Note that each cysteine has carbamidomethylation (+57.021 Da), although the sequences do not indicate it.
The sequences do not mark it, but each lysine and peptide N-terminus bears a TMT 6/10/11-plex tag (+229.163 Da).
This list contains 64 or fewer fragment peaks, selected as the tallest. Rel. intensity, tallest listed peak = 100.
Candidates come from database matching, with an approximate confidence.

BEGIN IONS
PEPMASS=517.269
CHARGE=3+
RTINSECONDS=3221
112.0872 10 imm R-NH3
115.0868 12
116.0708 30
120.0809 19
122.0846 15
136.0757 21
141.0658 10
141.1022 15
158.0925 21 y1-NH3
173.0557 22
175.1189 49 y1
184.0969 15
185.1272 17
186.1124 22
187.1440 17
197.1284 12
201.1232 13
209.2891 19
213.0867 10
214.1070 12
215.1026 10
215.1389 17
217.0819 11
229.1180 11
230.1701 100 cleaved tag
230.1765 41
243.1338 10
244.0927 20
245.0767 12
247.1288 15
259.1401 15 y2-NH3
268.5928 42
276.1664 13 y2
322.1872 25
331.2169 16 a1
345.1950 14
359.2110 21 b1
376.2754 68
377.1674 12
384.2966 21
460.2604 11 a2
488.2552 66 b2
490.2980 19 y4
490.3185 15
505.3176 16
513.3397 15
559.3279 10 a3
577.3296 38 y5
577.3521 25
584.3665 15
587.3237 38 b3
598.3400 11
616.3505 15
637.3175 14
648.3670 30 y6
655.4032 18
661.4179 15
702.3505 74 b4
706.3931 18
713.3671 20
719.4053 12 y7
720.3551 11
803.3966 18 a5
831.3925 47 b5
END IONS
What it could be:
1. EEVDEAASTLTR - very strong
Monoisotopic mass: 1548.7834 Da
Cleavages seen: 10 of 11
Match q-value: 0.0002
Organism: Homo sapiens
Measured neutral mass: 1548.785 Da

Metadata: Sample species: Homo sapiens. Conditions of this sample: run type: fraction series; material: cells; fraction: 1. Cleavage enzyme: trypsin. Acquisition details: instrument Q Exactive HF, fragmentation HCD.